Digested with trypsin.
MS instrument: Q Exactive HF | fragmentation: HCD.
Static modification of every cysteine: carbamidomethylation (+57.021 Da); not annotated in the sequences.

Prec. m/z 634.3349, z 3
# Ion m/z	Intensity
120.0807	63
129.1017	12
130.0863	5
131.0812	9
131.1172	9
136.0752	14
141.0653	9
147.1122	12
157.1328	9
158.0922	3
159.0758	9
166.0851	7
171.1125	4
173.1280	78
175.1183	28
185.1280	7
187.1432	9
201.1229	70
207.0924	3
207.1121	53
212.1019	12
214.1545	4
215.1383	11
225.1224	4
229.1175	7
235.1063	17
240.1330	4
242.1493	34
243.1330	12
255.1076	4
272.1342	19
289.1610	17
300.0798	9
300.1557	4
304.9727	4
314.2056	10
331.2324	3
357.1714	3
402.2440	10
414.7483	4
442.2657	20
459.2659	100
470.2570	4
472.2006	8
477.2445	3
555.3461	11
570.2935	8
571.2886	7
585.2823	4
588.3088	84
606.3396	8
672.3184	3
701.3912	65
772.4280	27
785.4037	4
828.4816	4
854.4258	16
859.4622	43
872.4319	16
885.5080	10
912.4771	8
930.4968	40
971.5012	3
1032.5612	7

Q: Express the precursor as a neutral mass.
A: 1899.983 Da, which is the difference m/z − 1.00728 multiplied by 3.

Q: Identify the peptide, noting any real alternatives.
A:
  TVLQIDN(+0.98)SVASALEGINR | 95%

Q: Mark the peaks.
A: y4 at 459.2659, y5 at 588.3088, a2 at 173.1280, b2 at 201.1229, y6 at 701.3912, y8 at 859.4622, y9 at 930.4968, internal LQ at 242.1493, y1 at 175.1183, y7 at 772.4280, b4 at 442.2657, y2-NH3 at 272.1342, y2 at 289.1610, b8-H2O at 854.4258, b8 at 872.4319, internal LE at 243.1330, internal LE-CO at 215.1383, b5 at 555.3461, b3 at 314.2056, y3 at 402.2440, internal AS at 159.0758, internal AS-CO at 131.0812, internal AL-CO at 157.1328, internal AS-H2O at 141.0653, internal QIDN(+0.98) at 472.2006, y5-H2O at 570.2935, internal AL at 185.1280, internal ID at 229.1175, internal LE-H2O at 225.1224, internal VA at 171.1125, internal LQID at 470.2570, internal LQ-CO at 214.1545, b7 at 785.4037, internal LEG at 300.1557, b9 at 971.5012, y1-NH3 at 158.0922

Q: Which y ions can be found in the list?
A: y1, y2, y3, y4, y5, y6, y7, y8 and y9.

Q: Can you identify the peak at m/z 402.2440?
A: The peak at m/z 402.2440 belongs to y3, i.e. the last 3 residues (INR), charge 1+.

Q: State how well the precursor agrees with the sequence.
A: Theory gives m/z 634.3373; the error is then -3.8 ppm.

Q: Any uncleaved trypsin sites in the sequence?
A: No site was missed.